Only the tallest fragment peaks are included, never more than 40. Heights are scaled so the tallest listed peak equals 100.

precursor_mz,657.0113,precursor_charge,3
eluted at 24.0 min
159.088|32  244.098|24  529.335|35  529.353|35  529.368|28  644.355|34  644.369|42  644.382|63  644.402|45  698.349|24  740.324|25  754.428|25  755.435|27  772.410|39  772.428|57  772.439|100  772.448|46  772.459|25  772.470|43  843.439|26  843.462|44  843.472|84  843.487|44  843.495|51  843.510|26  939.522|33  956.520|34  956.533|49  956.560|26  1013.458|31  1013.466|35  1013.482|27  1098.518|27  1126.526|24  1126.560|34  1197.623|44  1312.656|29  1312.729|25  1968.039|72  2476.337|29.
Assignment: VPKDEEWELAQDQLIR
Estimated confidence: 90%
Formula: C87H137N23O29
Theoretical neutral mass: 1967.9953 Da
Precursor error: +8.5 ppm
Explained intensity: 28%
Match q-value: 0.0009
Precursor neutral mass: 1968.012 Da
Labelled peaks: 529.353 -> y4, 644.369 -> y5, 698.349 -> b6, 754.428 -> y6-H2O, 772.428 -> y6, 843.472 -> y7, 939.522 -> y8-NH3, 956.560 -> y8, 1013.458 -> b8, 1126.526 -> b9, 1197.623 -> b10

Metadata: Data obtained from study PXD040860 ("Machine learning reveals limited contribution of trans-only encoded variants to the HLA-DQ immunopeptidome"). In terms of species, the sample is from Homo sapiens. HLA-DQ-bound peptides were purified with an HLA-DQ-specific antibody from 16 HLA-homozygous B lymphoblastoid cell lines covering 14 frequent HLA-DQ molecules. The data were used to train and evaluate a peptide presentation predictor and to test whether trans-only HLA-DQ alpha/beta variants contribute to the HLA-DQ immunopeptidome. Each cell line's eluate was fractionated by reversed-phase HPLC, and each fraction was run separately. The sample: run type: fraction series; strain: IHW09063; material: HLA-homozygous B lymphoblastoid cells; medium: RPMI with 15% fetal bovine serum and sodium pyruvate; extract: HLA-DQ-bound peptides (SPVL3 antibody affinity eluate); fraction: RP-HPLC fraction 23. These peptides were analyzed without prior protease digestion. Data were collected on TripleTOF 5600.